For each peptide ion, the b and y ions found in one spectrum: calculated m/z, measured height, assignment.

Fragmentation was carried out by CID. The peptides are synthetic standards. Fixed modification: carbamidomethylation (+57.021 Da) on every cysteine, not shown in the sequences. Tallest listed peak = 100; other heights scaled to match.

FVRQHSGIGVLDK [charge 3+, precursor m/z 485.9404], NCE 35
```text
147.11   10 y1
188.12   1 y3 2+
202.13   1 b3 2+
247.14   4 b2
262.14   11 y2
266.16   1 b4 2+
266.16   1 y5 2+
322.70   4 y6 2+
334.68   41 b5 2+
351.21   1 y7 2+
375.22   8 y3
378.20   68 b6 2+
394.73   12 y8 2+
403.25   7 b3
406.71   31 b7 2+
463.25   35 b8 2+
463.26   35 y9 2+
474.29   62 y4
491.76   17 b9 2+
527.29   20 y10 2+
531.30   55 b4
531.31   55 y5
541.30   44 b10 2+
597.84   15 b11 2+
605.34   24 y11 2+
644.40   17 y6
654.87   9 y12 2+
655.35   100 b12 2+
668.36   24 b5
701.42   43 y7
755.39   2 b6
788.45   37 y8
812.42   1 b7
925.50   3 b8
925.51   3 y9
982.52   1 b9
1053.57   1 y10
1081.59   1 b10
```

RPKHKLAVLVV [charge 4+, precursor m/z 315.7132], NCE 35
```text
118.09   4 y1
128.09   1 b3 3+
216.47   1 b5 3+
217.15   1 y2
254.16   1 b2
254.17   1 b6 3+
260.16   1 b4 2+
324.21   1 b5 2+
330.24   1 y3
336.23   1 y9 3+
348.57   3 b9 3+
371.27   1 y7 2+
381.59   100 b10 3+
416.27   1 b7 2+
465.80   1 b8 2+
522.35   2 b9 2+
552.37   1 y10 2+
613.43   1 y6
741.52   1 y7
```

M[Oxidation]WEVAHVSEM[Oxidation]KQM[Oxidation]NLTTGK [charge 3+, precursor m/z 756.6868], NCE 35
```text
260.16   1 y5 2+
305.18   7 y3
317.18   1 y6 2+
334.12   16 b2
406.23   8 y4
435.20   1 b7 2+
454.73   5 y8 2+
463.16   25 b3
518.78   2 y9 2+
519.31   5 y5
543.24   2 b9 2+
562.23   7 b4
592.29   23 y10 2+
616.76   6 b10 2+
633.27   13 b5
633.36   13 y6
656.82   8 y11 2+
700.33   33 y12 2+
744.83   44 b12 2+
749.87   7 y13 2+
770.33   8 b6
780.39   12 y7
818.40   46 y14 2+
853.91   66 y15 2+
869.40   15 b7
875.37   7 b14 2+
903.45   68 y16 2+
908.45   20 y8
931.92   7 b15 2+
956.43   8 b8
967.97   100 y17 2+
982.44   5 b16 2+
1032.96   6 b17 2+
1036.55   4 y9
1061.01   14 y18 2+
1085.47   14 b9
1183.58   2 y10
1232.51   5 b10
1312.62   1 y11
1360.60   3 b11
1399.66   3 y12
1488.66   1 b12
1498.72   1 y13
```

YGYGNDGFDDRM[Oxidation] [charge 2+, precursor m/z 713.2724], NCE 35
```text
221.09   5 b2
322.15   15 y2
384.16   9 b3
436.17   1 y7 2+
437.18   43 y3
441.18   4 b4
493.19   5 y8 2+
521.70   5 y9 2+
552.21   49 y4
555.22   7 b5
603.23   78 y10 2+
630.75   6 b11 2+
631.74   19 y11 2+
670.25   36 b6
699.28   19 y5
756.30   100 y6
871.33   37 y7
874.34   4 b8
985.37   25 y8
989.36   24 b9
1042.39   58 y9
1104.39   8 b10
1205.45   4 y10
1260.49   7 b11
1262.47   3 y11
```

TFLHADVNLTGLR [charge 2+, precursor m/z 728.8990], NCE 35
```text
249.12   7 b2
288.20   1 y2
337.20   1 y6 2+
345.22   7 y3
362.21   2 b3
444.25   1 y8 2+
446.27   10 y4
499.27   22 b4
548.30   100 y10 2+
556.79   1 b10 2+
559.36   6 y5
570.30   24 b5
585.30   1 b11 2+
604.84   49 y11 2+
641.84   1 b12 2+
673.40   19 y6
678.38   6 y12 2+
685.33   14 b6
772.47   24 y7
784.40   10 b7
887.49   55 y8
898.44   3 b8
958.53   92 y9
1011.53   7 b9
1095.59   32 y10
1112.57   4 b10
1169.59   1 b11
1208.67   5 y11
1282.68   5 b12
1355.74   1 y12
```